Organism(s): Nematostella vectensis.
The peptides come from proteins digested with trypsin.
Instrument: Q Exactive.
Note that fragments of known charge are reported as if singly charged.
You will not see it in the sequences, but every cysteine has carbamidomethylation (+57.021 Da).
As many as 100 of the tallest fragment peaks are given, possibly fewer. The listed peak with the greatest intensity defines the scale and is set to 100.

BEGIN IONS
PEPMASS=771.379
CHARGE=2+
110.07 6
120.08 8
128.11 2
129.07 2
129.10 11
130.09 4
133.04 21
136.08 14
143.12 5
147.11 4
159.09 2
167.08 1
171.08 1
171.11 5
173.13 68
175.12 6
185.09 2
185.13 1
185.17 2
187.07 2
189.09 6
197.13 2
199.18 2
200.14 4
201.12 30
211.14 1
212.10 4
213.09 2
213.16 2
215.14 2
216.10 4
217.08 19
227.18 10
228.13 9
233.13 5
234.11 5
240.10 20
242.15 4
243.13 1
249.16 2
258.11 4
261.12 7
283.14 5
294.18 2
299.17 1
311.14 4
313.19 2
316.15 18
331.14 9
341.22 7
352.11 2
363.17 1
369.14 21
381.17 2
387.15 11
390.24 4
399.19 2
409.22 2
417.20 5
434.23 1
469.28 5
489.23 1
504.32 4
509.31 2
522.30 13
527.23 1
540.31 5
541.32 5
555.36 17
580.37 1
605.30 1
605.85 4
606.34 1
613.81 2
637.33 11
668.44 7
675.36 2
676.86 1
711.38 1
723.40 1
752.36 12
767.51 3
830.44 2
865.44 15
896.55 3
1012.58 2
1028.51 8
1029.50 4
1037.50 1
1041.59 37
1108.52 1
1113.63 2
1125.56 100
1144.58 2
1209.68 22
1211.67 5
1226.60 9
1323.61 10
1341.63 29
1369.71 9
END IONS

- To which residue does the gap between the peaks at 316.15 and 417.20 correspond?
  The gap comes to 101.05. The residue that fits is threonine (T), residue mass 101.05.

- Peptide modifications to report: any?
  No modifications to list.

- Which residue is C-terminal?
  Arginine, R.

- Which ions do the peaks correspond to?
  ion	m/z
y1+	175.12
y3+	409.22
y4+	522.30
y5+	637.33
y6+	752.36
y7+	865.44
y8+	1028.51
y9+	1125.56
y10+	1226.60
y10++	613.81
y11+	1341.63
b2+	201.12
b3+	316.15
b4+	417.20
y9-NH3+	1108.52
y10-NH3++	605.30
y11-H2O+	1323.61
b4-H2O+	399.19
a2+	173.13
internal-LA	185.13
internal-DT-CO	189.09
internal-DT	217.08
internal-PY-CO	233.13
internal-PY	261.12
internal-PYLD	489.23
imm Y	136.08

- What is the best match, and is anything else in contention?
  * TVDTPYLDDLAYR | 0.99

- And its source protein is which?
  DOMON domain-containing protein (NEMVEDRAFT_v1g208842, A7S9I0), residues 172 to 184; the same sequence is also encoded elsewhere (other genes: 1).

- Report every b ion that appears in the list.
  b2, b3 and b4.

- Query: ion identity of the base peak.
  The m/z 1125.56 peak is y9+, meaning the last 9 residues (PYLDDLAYR), charge 1+.

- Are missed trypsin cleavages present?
  Zero.